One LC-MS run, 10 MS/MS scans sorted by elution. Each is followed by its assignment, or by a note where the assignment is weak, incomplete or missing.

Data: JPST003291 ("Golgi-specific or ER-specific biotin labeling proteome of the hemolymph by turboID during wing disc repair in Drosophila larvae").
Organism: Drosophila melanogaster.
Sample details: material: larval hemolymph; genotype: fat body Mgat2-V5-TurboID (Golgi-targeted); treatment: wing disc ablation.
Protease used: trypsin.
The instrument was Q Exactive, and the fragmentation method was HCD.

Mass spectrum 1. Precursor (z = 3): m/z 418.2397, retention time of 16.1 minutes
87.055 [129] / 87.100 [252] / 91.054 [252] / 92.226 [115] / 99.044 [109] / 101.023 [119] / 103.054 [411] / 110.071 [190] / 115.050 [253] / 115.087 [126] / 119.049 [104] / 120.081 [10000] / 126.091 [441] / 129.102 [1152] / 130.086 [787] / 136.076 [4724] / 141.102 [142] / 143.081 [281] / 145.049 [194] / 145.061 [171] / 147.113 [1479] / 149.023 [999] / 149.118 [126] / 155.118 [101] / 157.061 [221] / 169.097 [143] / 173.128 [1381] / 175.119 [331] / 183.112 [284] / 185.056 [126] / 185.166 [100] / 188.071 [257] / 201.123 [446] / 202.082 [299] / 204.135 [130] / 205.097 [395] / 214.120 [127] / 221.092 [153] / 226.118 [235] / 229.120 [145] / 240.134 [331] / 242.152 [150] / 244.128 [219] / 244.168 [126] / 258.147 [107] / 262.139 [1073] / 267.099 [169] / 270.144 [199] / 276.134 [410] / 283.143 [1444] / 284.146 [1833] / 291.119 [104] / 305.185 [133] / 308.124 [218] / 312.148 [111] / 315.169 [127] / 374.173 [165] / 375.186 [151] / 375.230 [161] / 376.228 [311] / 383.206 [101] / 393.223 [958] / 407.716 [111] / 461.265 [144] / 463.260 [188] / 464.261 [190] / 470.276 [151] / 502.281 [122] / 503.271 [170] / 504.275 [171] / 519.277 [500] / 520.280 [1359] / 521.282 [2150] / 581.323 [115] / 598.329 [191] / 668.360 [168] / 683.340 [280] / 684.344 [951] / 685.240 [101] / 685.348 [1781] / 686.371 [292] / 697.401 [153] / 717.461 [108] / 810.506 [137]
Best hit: SNLQLVQHSVK
Confidence in the match: 0.80
Peak identities: 147.113 -> y1 | 470.276 -> y4 | 598.329 -> y5 | 697.401 -> y6 | 202.082 -> b2 | 315.169 -> b3 | 504.275 -> b9++ | 129.102 -> y1-H2O | 130.086 -> y1-NH3 | 461.265 -> y8-NH3++ | 185.056 -> b2-NH3 | 87.055 -> immonium N | 110.071 -> immonium H

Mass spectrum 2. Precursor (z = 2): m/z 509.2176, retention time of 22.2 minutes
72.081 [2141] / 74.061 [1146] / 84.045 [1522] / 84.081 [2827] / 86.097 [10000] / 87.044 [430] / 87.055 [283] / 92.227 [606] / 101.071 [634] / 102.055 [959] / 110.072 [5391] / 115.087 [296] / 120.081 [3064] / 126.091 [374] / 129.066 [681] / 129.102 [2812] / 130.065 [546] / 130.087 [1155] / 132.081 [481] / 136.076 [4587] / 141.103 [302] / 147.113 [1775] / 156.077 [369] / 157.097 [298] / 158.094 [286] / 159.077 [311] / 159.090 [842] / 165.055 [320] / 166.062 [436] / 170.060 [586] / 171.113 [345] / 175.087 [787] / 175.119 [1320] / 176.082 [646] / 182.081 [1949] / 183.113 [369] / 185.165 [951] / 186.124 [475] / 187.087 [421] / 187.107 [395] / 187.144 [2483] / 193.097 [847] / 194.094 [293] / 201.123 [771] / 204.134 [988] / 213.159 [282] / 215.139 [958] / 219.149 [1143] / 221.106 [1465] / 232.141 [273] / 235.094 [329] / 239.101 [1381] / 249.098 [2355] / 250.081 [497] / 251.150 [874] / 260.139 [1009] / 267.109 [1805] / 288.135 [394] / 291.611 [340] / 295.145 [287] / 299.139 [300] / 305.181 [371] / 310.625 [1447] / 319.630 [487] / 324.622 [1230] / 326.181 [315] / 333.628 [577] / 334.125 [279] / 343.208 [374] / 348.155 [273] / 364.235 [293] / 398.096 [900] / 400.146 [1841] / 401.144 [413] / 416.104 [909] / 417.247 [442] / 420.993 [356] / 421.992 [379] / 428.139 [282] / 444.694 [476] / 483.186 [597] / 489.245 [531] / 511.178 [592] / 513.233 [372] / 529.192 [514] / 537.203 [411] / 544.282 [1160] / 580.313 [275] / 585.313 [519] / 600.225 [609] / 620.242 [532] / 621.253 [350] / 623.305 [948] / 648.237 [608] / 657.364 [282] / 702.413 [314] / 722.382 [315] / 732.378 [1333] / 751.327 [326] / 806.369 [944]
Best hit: EHC[+45.9877]IHLGY
Confidence in the match: 0.90
Peak identities: 182.081 -> y1 | 239.101 -> y2 | 489.245 -> y4 | 751.327 -> y6 | 444.694 -> y7++ | 267.109 -> b2 | 416.104 -> b3 | 529.192 -> b4 | 333.628 -> b5++ | 249.098 -> b2-H2O | 398.096 -> b3-H2O | 511.178 -> b4-H2O | 648.237 -> b5-H2O | 324.622 -> b5-H2O++ | 102.055 -> a1 | 364.235 -> IHL internal | 400.146 -> HC[+45.9877]I internal | 513.233 -> C[+45.9877]IHL internal | 537.203 -> HC[+45.9877]IH internal | 84.045 -> immonium E-H2O | 86.097 -> immonium L/I | 110.072 -> immonium H | 136.076 -> immonium Y

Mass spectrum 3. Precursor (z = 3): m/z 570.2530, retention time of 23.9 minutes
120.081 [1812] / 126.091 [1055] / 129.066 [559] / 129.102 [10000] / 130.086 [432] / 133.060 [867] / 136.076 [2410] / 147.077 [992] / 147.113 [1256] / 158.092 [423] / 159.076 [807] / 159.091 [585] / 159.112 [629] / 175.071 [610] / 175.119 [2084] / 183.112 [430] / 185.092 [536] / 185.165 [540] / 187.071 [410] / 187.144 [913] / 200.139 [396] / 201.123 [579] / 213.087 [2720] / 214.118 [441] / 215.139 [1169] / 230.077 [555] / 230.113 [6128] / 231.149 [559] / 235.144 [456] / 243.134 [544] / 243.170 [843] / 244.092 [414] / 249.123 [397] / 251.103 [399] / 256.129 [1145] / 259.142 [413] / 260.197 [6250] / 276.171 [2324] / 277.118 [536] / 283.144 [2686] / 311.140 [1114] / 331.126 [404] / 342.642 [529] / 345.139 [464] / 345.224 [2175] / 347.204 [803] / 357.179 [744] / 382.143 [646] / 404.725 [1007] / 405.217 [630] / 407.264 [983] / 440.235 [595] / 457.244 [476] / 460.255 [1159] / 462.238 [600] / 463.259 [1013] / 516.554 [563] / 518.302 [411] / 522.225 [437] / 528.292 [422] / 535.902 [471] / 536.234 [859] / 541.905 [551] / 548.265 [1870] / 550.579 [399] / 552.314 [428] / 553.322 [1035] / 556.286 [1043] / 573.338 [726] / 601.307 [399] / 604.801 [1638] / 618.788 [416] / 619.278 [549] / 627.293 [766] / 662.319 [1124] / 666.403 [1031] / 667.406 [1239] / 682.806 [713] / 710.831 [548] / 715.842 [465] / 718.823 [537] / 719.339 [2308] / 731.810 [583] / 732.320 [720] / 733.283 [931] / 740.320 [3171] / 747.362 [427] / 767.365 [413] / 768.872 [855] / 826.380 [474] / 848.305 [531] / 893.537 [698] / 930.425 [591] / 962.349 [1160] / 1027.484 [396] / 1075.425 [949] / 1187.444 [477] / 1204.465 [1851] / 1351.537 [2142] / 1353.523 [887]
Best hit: KFELNDRPC[+45.9877]SQDPN
Confidence in the match: 0.90
Peak identities: 133.060 -> y1 | 230.113 -> y2 | 345.139 -> y3 | 276.171 -> b2 | 405.217 -> b3 | 518.302 -> b4 | 747.362 -> b6 | 682.806 -> b11++ | 740.320 -> b12++ | 213.087 -> y2-NH3 | 259.142 -> b2-NH3 | 731.810 -> b12-NH3++ | 120.081 -> immonium F

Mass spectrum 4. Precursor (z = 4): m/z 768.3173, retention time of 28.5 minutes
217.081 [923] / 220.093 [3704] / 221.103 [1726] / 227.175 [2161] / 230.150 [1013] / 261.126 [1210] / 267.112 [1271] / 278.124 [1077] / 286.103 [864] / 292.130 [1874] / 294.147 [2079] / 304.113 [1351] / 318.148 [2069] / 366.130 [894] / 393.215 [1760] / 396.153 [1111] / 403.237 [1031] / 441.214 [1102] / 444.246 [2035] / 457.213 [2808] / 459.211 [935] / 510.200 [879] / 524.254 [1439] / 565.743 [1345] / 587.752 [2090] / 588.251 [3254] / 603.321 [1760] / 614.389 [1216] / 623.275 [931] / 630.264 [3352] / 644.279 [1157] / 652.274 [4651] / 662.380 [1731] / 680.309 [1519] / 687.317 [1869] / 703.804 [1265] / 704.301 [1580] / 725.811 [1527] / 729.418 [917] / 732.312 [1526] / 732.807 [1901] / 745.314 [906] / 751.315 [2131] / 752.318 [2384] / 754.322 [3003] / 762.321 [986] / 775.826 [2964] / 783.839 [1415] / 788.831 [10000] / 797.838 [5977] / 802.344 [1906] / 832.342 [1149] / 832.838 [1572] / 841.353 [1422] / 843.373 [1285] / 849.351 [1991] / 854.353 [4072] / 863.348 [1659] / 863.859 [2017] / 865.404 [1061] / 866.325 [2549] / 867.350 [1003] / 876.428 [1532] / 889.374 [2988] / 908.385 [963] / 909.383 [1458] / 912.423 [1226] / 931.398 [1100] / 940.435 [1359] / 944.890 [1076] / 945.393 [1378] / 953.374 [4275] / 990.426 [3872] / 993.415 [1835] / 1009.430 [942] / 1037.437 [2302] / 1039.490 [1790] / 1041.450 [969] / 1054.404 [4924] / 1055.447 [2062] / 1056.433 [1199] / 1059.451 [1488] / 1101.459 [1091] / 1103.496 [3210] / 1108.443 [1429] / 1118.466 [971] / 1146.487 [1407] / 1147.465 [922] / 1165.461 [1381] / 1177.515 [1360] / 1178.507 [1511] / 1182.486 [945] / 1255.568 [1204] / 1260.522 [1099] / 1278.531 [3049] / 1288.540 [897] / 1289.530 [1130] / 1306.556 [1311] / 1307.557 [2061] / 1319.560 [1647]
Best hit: unknown

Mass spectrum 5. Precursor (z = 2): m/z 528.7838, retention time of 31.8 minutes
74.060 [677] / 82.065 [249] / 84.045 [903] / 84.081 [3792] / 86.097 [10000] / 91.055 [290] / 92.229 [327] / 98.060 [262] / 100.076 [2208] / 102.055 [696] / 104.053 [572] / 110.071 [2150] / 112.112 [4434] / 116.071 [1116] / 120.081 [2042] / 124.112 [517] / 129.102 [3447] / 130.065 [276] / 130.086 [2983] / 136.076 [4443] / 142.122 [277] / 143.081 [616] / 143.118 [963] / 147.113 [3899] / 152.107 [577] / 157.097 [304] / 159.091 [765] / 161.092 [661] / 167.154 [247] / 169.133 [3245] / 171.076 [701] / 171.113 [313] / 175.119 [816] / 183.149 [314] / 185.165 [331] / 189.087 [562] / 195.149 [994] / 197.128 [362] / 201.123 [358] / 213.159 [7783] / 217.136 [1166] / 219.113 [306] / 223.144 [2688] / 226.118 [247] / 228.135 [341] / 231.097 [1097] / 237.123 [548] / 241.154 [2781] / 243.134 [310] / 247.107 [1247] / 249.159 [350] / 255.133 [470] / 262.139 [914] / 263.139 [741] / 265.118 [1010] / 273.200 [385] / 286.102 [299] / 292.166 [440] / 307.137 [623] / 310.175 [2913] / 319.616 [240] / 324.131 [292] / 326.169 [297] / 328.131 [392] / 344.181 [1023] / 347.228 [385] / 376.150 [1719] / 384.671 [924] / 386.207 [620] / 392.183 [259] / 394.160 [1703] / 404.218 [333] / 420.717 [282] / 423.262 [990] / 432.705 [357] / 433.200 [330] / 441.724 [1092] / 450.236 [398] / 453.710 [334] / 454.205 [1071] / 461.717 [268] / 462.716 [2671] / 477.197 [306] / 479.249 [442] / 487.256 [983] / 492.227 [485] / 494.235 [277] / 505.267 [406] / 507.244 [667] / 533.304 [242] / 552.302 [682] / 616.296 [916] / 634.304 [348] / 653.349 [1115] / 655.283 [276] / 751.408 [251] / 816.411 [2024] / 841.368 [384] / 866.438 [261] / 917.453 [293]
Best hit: (+26)-ITYTELYK
Confidence in the match: 0.90
Cleavages seen: 7 of 7
Peak identities: 147.113 -> y1 | 310.175 -> y2 | 423.262 -> y3 | 552.302 -> y4 | 653.349 -> y5 | 816.411 -> y6 | 917.453 -> y7 | 241.154 -> b2 | 404.218 -> b3 | 505.267 -> b4 | 634.304 -> b5 | 129.102 -> y1-H2O | 130.086 -> y1-NH3 | 292.166 -> y2-H2O | 450.236 -> y7-H2O++ | 223.144 -> b2-H2O | 386.207 -> b3-H2O | 487.256 -> b4-H2O | 616.296 -> b5-H2O | 112.112 -> a1 | 213.159 -> a2 | 231.097 -> TE internal | 237.123 -> TY-CO internal | 243.134 -> EL internal | 247.107 -> TY-H2O internal | 265.118 -> TY internal | 326.169 -> TEL-H2O internal | 344.181 -> TEL internal | 376.150 -> YTE-H2O internal | 394.160 -> YTE internal | 507.244 -> YTEL internal | 74.060 -> immonium T | 84.045 -> immonium E-H2O | 84.081 -> immonium K-NH3 | 86.097 -> immonium L/I | 102.055 -> immonium E | 136.076 -> immonium Y

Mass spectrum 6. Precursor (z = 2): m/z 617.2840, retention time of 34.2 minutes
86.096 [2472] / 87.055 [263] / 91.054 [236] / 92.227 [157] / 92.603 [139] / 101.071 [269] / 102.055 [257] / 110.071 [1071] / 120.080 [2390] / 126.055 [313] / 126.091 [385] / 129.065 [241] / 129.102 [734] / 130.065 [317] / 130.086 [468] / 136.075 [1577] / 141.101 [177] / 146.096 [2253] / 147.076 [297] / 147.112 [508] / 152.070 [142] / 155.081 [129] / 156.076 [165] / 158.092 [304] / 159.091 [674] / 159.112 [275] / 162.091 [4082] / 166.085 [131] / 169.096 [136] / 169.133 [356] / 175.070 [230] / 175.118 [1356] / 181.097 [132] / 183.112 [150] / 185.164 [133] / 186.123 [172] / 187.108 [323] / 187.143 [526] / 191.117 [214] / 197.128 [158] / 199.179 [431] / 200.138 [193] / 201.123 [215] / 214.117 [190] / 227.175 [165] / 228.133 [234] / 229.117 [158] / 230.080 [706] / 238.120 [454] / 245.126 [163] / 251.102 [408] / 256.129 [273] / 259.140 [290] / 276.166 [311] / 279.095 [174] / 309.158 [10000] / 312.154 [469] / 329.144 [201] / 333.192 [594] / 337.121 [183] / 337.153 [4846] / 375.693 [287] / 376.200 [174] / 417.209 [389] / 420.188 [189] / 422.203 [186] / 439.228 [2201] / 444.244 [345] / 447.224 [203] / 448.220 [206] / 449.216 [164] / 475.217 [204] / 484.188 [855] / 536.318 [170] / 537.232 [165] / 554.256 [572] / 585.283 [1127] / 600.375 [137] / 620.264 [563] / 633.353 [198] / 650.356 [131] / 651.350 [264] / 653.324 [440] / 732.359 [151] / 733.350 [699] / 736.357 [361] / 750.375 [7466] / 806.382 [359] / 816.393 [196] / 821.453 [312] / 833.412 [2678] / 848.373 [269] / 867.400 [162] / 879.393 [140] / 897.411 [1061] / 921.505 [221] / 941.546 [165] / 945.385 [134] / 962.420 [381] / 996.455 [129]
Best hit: (+26)-FYM(ox)PVDYTR
Confidence in the match: 0.85
Cleavages seen: 7 of 8
Peak identities: 175.118 -> y1 | 276.166 -> y2 | 439.228 -> y3 | 554.256 -> y4 | 653.324 -> y5 | 750.375 -> y6 | 375.693 -> y6++ | 897.411 -> y7 | 337.153 -> b2 | 484.188 -> b3 | 158.092 -> y1-NH3 | 259.140 -> y2-NH3 | 422.203 -> y3-NH3 | 537.232 -> y4-NH3 | 732.359 -> y6-H2O | 733.350 -> y6-NH3 | 833.412 -> y7-CH4SO | 879.393 -> y7-H2O | 420.188 -> b3-CH4SO | 146.096 -> a1 | 309.158 -> a2 | 585.283 -> prec-CH4SO++ | 169.133 -> PV-CO internal | 197.128 -> PV internal | 251.102 -> DY-CO internal | 279.095 -> DY internal | 312.154 -> PVD internal | 475.217 -> PVDY internal | 120.080 -> immonium F | 136.075 -> immonium Y

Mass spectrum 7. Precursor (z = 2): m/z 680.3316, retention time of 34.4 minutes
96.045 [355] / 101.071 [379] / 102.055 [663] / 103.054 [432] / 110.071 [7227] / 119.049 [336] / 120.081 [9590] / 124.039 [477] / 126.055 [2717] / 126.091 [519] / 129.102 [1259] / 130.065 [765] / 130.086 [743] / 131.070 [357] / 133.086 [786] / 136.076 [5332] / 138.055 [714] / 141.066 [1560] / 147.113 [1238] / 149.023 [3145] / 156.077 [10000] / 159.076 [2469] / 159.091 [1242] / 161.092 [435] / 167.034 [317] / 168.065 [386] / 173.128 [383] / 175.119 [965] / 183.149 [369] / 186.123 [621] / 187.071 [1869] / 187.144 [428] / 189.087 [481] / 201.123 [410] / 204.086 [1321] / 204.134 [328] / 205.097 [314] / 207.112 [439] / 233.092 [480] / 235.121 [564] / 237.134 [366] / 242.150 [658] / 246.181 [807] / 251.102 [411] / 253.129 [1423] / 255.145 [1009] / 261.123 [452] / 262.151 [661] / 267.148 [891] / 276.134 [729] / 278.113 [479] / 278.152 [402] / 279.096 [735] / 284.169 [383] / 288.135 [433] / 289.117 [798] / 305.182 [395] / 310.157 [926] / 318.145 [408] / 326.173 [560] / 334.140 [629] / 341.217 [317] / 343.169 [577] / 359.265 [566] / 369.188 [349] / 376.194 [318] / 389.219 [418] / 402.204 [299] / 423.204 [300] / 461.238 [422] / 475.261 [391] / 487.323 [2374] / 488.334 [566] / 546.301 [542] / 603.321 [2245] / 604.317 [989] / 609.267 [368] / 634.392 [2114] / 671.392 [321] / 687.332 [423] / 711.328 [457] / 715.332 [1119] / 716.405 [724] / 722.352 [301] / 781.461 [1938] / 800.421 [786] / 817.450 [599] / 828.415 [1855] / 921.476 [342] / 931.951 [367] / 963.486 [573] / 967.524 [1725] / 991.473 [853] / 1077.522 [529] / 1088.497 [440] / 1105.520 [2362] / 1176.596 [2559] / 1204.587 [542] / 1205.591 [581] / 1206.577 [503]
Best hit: RGEWWLYNVH
Confidence in the match: 0.99
Cleavages seen: 6 of 9; Cleavage: one end was not made by the enzyme
Peak identities: 156.077 -> y1 | 255.145 -> y2 | 369.188 -> y3 | 343.169 -> b3 | 715.332 -> b5 | 828.415 -> b6 | 991.473 -> b7 | 1105.520 -> b8 | 1204.587 -> b9 | 237.134 -> y2-H2O | 1088.497 -> b8-NH3 | 687.332 -> a5 | 800.421 -> a6 | 963.486 -> a7 | 1077.522 -> a8 | 1176.596 -> a9 | 102.055 -> immonium E | 110.071 -> immonium H | 136.076 -> immonium Y | 159.091 -> immonium W | 1205.591 -> b9 isotope

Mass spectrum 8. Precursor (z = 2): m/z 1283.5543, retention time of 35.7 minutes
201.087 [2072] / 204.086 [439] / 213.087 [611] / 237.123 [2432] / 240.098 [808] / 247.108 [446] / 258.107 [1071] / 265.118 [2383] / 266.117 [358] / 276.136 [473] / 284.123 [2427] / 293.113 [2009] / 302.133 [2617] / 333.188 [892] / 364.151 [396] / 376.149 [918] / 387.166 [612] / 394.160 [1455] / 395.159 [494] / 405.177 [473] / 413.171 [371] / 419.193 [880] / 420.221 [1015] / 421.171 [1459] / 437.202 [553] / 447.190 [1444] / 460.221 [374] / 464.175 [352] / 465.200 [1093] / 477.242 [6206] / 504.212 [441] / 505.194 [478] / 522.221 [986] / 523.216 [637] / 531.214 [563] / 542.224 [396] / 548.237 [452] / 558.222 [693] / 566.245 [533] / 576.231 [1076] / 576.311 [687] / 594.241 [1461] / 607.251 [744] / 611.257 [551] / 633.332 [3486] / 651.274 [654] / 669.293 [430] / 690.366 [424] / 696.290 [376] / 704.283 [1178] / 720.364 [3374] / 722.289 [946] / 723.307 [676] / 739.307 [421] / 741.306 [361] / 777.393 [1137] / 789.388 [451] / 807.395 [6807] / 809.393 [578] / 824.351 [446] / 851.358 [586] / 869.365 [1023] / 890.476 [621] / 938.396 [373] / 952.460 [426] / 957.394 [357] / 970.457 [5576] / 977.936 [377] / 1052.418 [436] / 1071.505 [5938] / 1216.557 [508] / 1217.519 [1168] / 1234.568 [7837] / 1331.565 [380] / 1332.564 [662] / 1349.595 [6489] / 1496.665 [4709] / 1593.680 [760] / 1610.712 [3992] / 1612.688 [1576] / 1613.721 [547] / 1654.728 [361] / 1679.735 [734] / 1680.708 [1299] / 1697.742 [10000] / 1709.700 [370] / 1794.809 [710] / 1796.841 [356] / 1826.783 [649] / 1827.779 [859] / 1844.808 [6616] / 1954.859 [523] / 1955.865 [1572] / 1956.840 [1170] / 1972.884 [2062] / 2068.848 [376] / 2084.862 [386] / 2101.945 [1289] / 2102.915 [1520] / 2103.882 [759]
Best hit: AETYEQFSNFDYTYSSGVGSGTR
Confidence in the match: 0.99
Cleavages seen: 19 of 22; Cleavage: one end was not made by the enzyme
Peak identities: 333.188 -> y3 | 420.221 -> y4 | 477.242 -> y5 | 576.311 -> y6 | 633.332 -> y7 | 720.364 -> y8 | 807.395 -> y9 | 970.457 -> y10 | 1071.505 -> y11 | 1234.568 -> y12 | 1349.595 -> y13 | 1496.665 -> y14 | 1610.712 -> y15 | 1697.742 -> y16 | 1844.808 -> y17 | 1972.884 -> y18 | 201.087 -> b2 | 302.133 -> b3 | 465.200 -> b4 | 594.241 -> b5 | 722.289 -> b6 | 869.365 -> b7 | 1217.519 -> b10 | 460.221 -> y5-NH3 | 789.388 -> y9-H2O | 952.460 -> y10-H2O | 1216.557 -> y12-H2O | 1593.680 -> y15-NH3 | 1679.735 -> y16-H2O | 1680.708 -> y16-NH3 | 1826.783 -> y17-H2O | 1827.779 -> y17-NH3 | 1954.859 -> y18-H2O | 1955.865 -> y18-NH3 | 977.936 -> y18-H2O++ | 2084.862 -> y19-NH3 | 284.123 -> b3-H2O | 447.190 -> b4-H2O | 576.231 -> b5-H2O | 704.283 -> b6-H2O | 851.358 -> b7-H2O | 938.396 -> b8-H2O | 1052.418 -> b9-H2O | 437.202 -> a4 | 566.245 -> a5 | 237.123 -> TY-CO internal | 240.098 -> EQ-H2O internal | 247.108 -> TY-H2O internal | 258.107 -> EQ internal | 265.118 -> TY internal | 276.136 -> QF internal | 293.113 -> YE internal | 376.149 -> ETY-H2O internal | 387.166 -> EQF-H2O internal | 394.160 -> ETY internal | 395.159 -> YSSG internal | 405.177 -> EQF internal | 421.171 -> YEQ internal | 464.175 -> SNFD internal | 522.221 -> TYEQ internal

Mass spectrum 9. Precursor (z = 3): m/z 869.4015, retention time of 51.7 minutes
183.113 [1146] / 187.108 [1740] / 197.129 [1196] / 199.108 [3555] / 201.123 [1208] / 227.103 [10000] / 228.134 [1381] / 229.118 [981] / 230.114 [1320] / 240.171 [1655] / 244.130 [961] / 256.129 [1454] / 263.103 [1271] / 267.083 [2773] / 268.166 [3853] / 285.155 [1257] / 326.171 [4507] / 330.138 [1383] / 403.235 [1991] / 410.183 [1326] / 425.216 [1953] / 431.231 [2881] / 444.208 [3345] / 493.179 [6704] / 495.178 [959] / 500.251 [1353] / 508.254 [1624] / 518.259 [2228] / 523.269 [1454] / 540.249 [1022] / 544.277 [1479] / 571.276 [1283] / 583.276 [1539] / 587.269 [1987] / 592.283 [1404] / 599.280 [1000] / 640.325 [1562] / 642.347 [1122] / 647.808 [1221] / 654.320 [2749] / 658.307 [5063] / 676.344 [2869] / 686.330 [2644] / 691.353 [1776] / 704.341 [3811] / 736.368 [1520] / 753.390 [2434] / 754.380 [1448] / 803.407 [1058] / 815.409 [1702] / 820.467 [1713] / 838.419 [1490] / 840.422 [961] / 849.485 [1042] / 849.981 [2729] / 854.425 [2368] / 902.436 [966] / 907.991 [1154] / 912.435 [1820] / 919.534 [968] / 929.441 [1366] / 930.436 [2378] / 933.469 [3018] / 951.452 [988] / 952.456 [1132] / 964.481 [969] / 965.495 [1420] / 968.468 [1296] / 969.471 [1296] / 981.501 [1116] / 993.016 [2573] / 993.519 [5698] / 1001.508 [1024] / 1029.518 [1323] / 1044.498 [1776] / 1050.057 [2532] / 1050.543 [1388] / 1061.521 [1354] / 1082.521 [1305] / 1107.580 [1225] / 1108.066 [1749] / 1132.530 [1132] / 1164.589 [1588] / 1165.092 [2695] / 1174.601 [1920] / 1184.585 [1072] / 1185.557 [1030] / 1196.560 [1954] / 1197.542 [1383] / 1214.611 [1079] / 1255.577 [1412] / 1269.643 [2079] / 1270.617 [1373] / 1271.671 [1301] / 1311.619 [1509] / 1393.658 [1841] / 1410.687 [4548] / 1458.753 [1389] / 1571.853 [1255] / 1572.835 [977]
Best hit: DVKDEAPVGGNTQVPGIYSWPEVC[+45.9877]
Confidence in the match: 0.90
Peak identities: 267.083 -> y2 | 493.179 -> y4 | 1196.560 -> y22++ | 587.269 -> b5 | 658.307 -> b6 | 854.425 -> b8 | 968.468 -> b10 | 1082.521 -> b11 | 592.283 -> b12++ | 1311.619 -> b13 | 1410.687 -> b14 | 754.380 -> b15++ | 964.481 -> b19++ | 326.171 -> b3-NH3 | 951.452 -> b10-NH3 | 583.276 -> b12-H2O++ | 647.808 -> b13-NH3++ | 1393.658 -> b14-NH3 | 912.435 -> b18-NH3++ | 187.108 -> a2 | 268.166 -> APV internal | 425.216 -> PVGGN internal | 431.231 -> PGIY internal | 444.208 -> KDEA internal | 518.259 -> PGIYS internal | 704.341 -> PGIYSW internal | 952.456 -> b10-NH3 isotope | 969.471 -> b10 isotope

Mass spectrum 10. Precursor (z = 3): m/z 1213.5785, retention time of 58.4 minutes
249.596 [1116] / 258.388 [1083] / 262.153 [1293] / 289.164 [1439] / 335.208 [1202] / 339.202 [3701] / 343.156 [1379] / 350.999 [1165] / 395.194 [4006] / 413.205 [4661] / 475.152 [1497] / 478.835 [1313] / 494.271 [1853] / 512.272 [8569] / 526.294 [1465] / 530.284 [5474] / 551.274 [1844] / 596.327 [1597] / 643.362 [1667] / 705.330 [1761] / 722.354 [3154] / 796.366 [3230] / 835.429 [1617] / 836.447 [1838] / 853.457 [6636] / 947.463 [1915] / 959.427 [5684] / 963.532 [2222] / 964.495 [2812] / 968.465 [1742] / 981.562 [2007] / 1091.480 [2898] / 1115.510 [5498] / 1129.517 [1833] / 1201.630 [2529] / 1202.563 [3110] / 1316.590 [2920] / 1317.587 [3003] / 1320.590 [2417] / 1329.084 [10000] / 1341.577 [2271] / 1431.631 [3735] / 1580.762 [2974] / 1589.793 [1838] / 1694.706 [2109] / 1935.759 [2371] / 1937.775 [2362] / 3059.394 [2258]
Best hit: DITTVIPQIPPDNANIIEC[+45.9877]IDNSGVYTNEYGGR picked at isotope +1
Confidence in the match: 0.90
Peak identities: 289.164 -> y3 | 796.366 -> y7 | 959.427 -> y8 | 1115.510 -> y10 | 1202.563 -> y11 | 1316.590 -> y12 | 1431.631 -> y13 | 1329.084 -> y24++ | 530.284 -> b5 | 643.362 -> b6 | 981.562 -> b9 | 1589.793 -> b15 | 1320.590 -> y24-NH3++ | 413.205 -> b4-H2O | 512.272 -> b5-H2O | 963.532 -> b9-H2O | 339.202 -> IPQ internal | 1317.587 -> y12 isotope